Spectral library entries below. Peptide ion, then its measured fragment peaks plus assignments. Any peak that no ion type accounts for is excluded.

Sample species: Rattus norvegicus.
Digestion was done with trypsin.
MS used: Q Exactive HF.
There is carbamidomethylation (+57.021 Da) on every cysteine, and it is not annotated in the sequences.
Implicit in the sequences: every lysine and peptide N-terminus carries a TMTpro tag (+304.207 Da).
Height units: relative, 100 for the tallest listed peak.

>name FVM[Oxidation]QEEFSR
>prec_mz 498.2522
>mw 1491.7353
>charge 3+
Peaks
m/z 120.081 intensidad 100 imm F
m/z 158.092 intensidad 5 y(1)-NH3
m/z 175.119 intensidad 13 y(1)
m/z 245.124 intensidad 3 y(2)-NH3
m/z 262.151 intensidad 5 y(2)
m/z 305.214 intensidad 28 intact tag
m/z 409.220 intensidad 12 y(3)
m/z 424.288 intensidad 11 a(1)
m/z 452.283 intensidad 47 b(1)
m/z 523.358 intensidad 12 a(2)
m/z 538.262 intensidad 18 y(4)
m/z 551.355 intensidad 46 b(2)
m/z 634.391 intensidad 4 b(3)-CH4SO
m/z 649.294 intensidad 5 y(5)-H2O
m/z 667.304 intensidad 13 y(5)
m/z 698.386 intensidad 6 b(3)
m/z 778.337 intensidad 17 y(6)-NH3
m/z 795.363 intensidad 12 y(6)
m/z 878.398 intensidad 3 y(7)-CH4SO
END
Match confidence: 99%

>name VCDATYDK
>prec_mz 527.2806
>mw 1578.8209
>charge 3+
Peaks
m/z 136.076 intensidad 100 imm Y
m/z 155.081 intensidad 2 internal-AT-H2O
m/z 159.076 intensidad 1 internal-DA-CO
m/z 173.092 intensidad 2 internal-AT
m/z 187.071 intensidad 3 internal-DA
m/z 251.101 intensidad 4 internal-YD-CO
m/z 276.065 intensidad 6 internal-CD
m/z 279.097 intensidad 3 internal-YD
m/z 305.214 intensidad 16 intact tag
m/z 376.288 intensidad 7 a(1)
m/z 404.282 intensidad 38 b(1)
m/z 451.320 intensidad 44 y(1)
m/z 536.317 intensidad 2 a(2)
m/z 548.337 intensidad 2 y(2)-H2O
m/z 564.313 intensidad 13 b(2)
m/z 566.346 intensidad 72 y(2)
m/z 679.340 intensidad 83 b(3)
m/z 722.383 intensidad 5 a(4)
m/z 729.410 intensidad 27 y(3)
m/z 750.377 intensidad 34 b(4)
m/z 823.429 intensidad 5 a(5)
m/z 830.457 intensidad 7 y(4)
m/z 833.414 intensidad 23 b(5)-H2O
m/z 851.424 intensidad 18 b(5)
END
Match confidence: 99%

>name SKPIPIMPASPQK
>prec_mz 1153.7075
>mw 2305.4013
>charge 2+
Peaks
m/z 211.144 intensidad 2 internal-PI
m/z 305.214 intensidad 11 intact tag
m/z 342.184 intensidad 2 internal-PIM
m/z 392.246 intensidad 6 b(1)
m/z 451.320 intensidad 26 y(1)
m/z 579.378 intensidad 3 y(2)
m/z 597.306 intensidad 2 internal-PIMPAS
m/z 643.446 intensidad 4 internal-KPI
m/z 659.404 intensidad 1 y(3)-NH3
m/z 676.431 intensidad 87 y(3)
m/z 745.453 intensidad 2 y(4)-H2O
m/z 763.463 intensidad 36 y(4)
m/z 796.553 intensidad 15 a(2)
m/z 806.537 intensidad 10 b(2)-H2O
m/z 824.548 intensidad 61 b(2)
m/z 834.499 intensidad 4 y(5)
m/z 913.542 intensidad 4 y(6)-H2O
m/z 914.528 intensidad 2 y(6)-NH3
m/z 921.601 intensidad 8 b(3)
m/z 931.552 intensidad 87 y(6)
m/z 1006.690 intensidad 42 a(4)
m/z 1016.675 intensidad 2 b(4)-H2O
m/z 1034.685 intensidad 100 b(4)
m/z 1062.593 intensidad 30 y(7)
m/z 1131.738 intensidad 2 b(5)
m/z 1175.677 intensidad 2 y(8)
m/z 1216.828 intensidad 14 a(6)
m/z 1244.822 intensidad 47 b(6)
m/z 1254.721 intensidad 3 y(9)-H2O
m/z 1255.706 intensidad 2 y(9)-NH3
m/z 1272.730 intensidad 67 y(9)
m/z 1347.869 intensidad 8 a(7)
m/z 1375.862 intensidad 62 b(7)
m/z 1385.817 intensidad 4 y(10)
m/z 1464.854 intensidad 1 y(11)-H2O
m/z 1482.867 intensidad 21 y(11)
m/z 1515.957 intensidad 3 a(9)
m/z 1543.952 intensidad 13 b(9)
m/z 1602.989 intensidad 4 a(10)
m/z 1612.973 intensidad 4 b(10)-H2O
m/z 1630.984 intensidad 19 b(10)
m/z 1856.092 intensidad 3 b(12)
m/z 1915.167 intensidad 7 y(12)
END
Match confidence: 99%

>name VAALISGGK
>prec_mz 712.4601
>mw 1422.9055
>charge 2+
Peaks
m/z 305.214 intensidad 57 intact tag
m/z 376.288 intensidad 20 a(1)
m/z 404.283 intensidad 45 b(1)
m/z 451.320 intensidad 100 y(1)
m/z 475.319 intensidad 26 b(2)
m/z 508.340 intensidad 11 y(2)
m/z 546.357 intensidad 38 b(3)
m/z 565.363 intensidad 19 y(3)
m/z 659.441 intensidad 52 b(4)
m/z 765.479 intensidad 33 y(5)
m/z 772.525 intensidad 32 b(5)
m/z 859.560 intensidad 10 b(6)
m/z 878.564 intensidad 17 y(6)
m/z 949.601 intensidad 12 y(7)
m/z 1020.638 intensidad 29 y(8)
END
Match confidence: 99%